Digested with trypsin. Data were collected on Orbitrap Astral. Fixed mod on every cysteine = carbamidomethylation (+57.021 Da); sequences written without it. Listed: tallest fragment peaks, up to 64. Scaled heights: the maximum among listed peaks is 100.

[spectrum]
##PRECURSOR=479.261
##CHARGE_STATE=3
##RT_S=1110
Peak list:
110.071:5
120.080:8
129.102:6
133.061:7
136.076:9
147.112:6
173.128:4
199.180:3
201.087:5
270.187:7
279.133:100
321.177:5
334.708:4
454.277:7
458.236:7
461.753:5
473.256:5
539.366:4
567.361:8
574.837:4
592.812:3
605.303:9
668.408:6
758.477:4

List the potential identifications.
{"IRPSITYFHSSK": "99%"}

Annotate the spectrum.
147.11: y1, 321.18: y3, 458.24: y4, 605.30: y5, 454.28: b4, 567.36: b5, 668.41: b6, 334.71: b6++, 129.10: y1-H2O, 592.81: b10-H2O++, 539.37: a5, 473.26: precursor-H2O+++, 110.07: Imm-H, 120.08: Imm-F, 136.08: Imm-Y

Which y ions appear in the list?
y1, y3, y4 and y5.

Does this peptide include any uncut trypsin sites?
None present.

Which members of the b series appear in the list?
b4, b5 and b6.